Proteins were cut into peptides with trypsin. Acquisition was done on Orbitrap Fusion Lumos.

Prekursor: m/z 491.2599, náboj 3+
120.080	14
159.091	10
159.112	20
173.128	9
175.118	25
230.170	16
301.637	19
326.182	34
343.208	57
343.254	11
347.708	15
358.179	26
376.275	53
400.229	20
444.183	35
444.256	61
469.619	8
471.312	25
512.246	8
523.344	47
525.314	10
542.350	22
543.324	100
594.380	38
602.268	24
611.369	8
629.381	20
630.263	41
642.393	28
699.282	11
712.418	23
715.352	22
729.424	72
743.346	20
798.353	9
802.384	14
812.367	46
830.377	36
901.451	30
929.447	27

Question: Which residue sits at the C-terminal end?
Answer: It is arginine (R).

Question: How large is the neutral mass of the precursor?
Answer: 1470.758 Da, which is the difference m/z − 1.00728 multiplied by 3.

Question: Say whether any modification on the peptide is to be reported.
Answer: Modifications to report: none.

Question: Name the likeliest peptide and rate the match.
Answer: GDRDWISVVTPAR - high, 99%

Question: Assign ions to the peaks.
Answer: 175.12: y1, 343.21: y3, 444.26: y4, 543.32: y5, 642.39: y6, 729.42: y7, 444.18: b4, 630.26: b5, 743.35: b6, 830.38: b7, 929.45: b8, 326.18: y3-NH3, 525.31: y5-H2O, 812.37: b7-H2O, 602.27: a5, 715.35: a6, 802.38: a7, 901.45: a8, 159.09: imm(W)

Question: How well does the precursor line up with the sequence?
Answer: The expected m/z is 491.2599, making the error 0.0 ppm.

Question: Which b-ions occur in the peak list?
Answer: b4, b5, b6, b7 and b8.